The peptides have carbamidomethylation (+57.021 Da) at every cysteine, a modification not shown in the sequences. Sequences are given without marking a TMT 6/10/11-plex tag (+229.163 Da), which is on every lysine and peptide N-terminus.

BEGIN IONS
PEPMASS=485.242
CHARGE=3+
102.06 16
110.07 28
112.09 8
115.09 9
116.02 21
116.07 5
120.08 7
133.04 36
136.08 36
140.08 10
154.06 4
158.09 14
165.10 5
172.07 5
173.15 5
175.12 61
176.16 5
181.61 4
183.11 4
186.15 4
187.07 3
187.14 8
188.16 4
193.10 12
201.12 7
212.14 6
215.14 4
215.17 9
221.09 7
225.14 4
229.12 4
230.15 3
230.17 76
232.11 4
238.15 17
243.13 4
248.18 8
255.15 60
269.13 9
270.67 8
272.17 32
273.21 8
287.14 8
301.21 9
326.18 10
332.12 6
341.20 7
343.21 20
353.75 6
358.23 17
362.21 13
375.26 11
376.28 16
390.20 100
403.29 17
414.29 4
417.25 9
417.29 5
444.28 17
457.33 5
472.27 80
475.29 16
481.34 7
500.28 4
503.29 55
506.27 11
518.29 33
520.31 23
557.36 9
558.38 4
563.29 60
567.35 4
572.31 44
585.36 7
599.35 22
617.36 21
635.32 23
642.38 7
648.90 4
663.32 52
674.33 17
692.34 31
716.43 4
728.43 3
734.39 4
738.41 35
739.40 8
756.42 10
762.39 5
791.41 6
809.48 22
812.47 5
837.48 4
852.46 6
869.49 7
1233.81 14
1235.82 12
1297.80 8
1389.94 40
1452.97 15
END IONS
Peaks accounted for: y1 = 175.12; y2 = 272.17; y3 = 343.21; y4 = 506.27; y5 = 563.29; y6 = 692.34; y7 = 791.41; b1 = 390.20; b2 = 503.29; b3 = 663.32; b4 = 762.39; y1-NH3 = 158.09; y2-NH3 = 255.15; y3-NH3 = 326.18; y6-H2O = 674.33; a1 = 362.21; a2 = 475.29; a3 = 635.32; a4 = 734.39; imm. E = 102.06; imm. R-NH3 = 112.09; imm. C(cam) = 133.04; imm. Y = 136.08; whole tag = 230.17
Potential peptides:
1) CLCVEGYAPR (0.99)
Formula: C59[13C]4H101N16[15N]O18S2
Theoretical neutral mass: 1452.7056 Da
Cleavages seen: 9 of 9
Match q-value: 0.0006
Order not fixed by the main ion series: none

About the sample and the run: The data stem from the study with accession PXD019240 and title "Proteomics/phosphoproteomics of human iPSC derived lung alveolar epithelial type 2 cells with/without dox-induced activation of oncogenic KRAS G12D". The sample comes from Homo sapiens. Conditions of this sample: strain: iPSC line with NKX2-1 GFP and SFTPC tdTomato reporters; material: iPSC-derived alveolar epithelial type 2 cells; genotype: doxycycline-inducible KRAS G12D in AAVS1; extract: whole proteome; tmt mix: doxycycline vs vehicle. The protein sample was treated with trypsin for digestion. Mass spectrometer: Q Exactive HF-X. Peaks come from MaxQuant's processed lists, in which most multiply charged fragments are given as 1+.